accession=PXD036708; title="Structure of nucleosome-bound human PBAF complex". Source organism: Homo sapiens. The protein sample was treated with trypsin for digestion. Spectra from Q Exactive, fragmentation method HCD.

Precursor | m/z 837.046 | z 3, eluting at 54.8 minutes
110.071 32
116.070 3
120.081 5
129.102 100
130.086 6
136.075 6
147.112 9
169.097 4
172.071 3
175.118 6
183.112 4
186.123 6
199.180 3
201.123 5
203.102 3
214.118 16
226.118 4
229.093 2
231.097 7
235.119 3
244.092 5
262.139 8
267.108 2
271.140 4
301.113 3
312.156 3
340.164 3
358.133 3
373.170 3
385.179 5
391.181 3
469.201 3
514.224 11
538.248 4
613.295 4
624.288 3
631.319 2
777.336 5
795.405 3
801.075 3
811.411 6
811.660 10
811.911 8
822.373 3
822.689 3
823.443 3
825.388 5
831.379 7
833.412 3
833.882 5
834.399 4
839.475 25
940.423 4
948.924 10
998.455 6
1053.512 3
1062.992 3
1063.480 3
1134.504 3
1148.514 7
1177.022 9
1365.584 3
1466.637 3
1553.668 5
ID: (+57.02)-VGGNEVTELSTGSSGHDSSLFEDK
Certainty: probable, 85%
Other contenders: nothing close
Monoisotopic mass: 2508.1252 Da
Share of listed intensity explained: 71%
Cleavages seen: 16 of 23
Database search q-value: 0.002
From protein: Bromodomain-containing protein 7 (BRD7, Q9NPI1)
Organism: Homo sapiens
Order not fixed by the main ion series: T7-E8, G12-S14, G15-H16, D17-L20
Fragment matches: 110.071: immonium H, 120.081: immonium F, 129.102: a1+, 130.086: y1-NH3+, 147.112: y1+, 172.071: internal GN, 183.112: internal VT-H2O, 186.123: a2+, 201.123: internal VT, 203.102: internal TE-CO, 214.118: b2+, 229.093: internal GGN, 231.097: internal TE, 244.092: internal NE, 262.139: y2+, 271.140: b3+, 301.113: internal GNE, 358.133: internal GGNE, 373.170: y3-H2O+, 385.179: b4+, 391.181: y3+, 514.224: b5+, 538.248: y4+, 613.295: b6+, 777.336: y15++, 831.379: p-NH3+++, 833.882: y16++, 940.423: y8+, 948.924: y18++, 998.455: y19++, 1134.504: y10+, 1148.514: y22++, 1177.022: y23++, 1365.584: y13+, 1466.637: y14+, 1553.668: y15+